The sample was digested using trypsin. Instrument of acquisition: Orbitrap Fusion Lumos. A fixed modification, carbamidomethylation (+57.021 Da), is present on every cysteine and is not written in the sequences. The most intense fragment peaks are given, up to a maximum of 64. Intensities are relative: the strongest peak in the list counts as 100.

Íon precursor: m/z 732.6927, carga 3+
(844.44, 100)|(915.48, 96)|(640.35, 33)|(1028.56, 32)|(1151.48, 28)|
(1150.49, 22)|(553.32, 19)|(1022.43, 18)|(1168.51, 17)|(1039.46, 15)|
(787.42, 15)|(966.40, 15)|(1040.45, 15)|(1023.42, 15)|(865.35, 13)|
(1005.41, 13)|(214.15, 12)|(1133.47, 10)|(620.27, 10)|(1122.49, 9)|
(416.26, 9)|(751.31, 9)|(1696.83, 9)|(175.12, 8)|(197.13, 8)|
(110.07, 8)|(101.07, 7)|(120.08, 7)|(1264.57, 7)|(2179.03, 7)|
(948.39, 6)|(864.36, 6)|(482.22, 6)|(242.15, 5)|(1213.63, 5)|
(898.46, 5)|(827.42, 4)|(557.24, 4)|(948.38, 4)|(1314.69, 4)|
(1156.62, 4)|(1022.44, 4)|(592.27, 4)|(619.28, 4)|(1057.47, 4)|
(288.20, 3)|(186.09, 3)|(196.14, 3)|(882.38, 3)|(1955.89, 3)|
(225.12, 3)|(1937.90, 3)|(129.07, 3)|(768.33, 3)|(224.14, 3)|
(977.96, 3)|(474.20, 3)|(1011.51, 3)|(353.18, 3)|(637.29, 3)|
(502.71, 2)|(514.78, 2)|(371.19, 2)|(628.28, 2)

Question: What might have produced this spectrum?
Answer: QLEEHMNTGQLAGFSHQIR, 99%

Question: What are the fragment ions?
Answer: 101.07 -> a1, 110.07 -> immonium H, 120.08 -> immonium F, 129.07 -> internal AG, 175.12 -> y1, 186.09 -> internal GQ, 214.15 -> a2, 224.14 -> b2-18, 225.12 -> b2-17, 242.15 -> b2, 288.20 -> y2, 353.18 -> b3-18, 371.19 -> b3, 416.26 -> y3, 514.78 -> y9^2, 553.32 -> y4, 619.28 -> b5-18, 620.27 -> b5-17, 637.29 -> b5, 640.35 -> y5, 751.31 -> b6-17, 768.33 -> b6, 787.42 -> y6, 827.42 -> y7-17, 844.44 -> y7, 864.36 -> b7-18, 865.35 -> b7-17, 882.38 -> b7, 898.46 -> y8-17, 915.48 -> y8, 966.40 -> b8-17, 977.96 -> y17^2, 1022.43 -> b9-18, 1023.42 -> b9-17, 1028.56 -> y9, 1040.45 -> b9, 1150.49 -> b10-18, 1151.48 -> b10-17, 1156.62 -> y10, 1168.51 -> b10, 1213.63 -> y11, 1264.57 -> b11-17, 1314.69 -> y12, 1696.83 -> y15, 1937.90 -> y17-17

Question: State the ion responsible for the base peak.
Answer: The identity of the m/z 844.44 peak is y7: the last 7 residues (GFSHQIR), charge 1+.

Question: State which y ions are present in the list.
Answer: y1, y2, y3, y4, y5, y6, y7, y8, y9, y10, y11, y12, y15 and y17.

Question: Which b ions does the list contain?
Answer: b2, b3, b5, b6, b7, b9 and b10.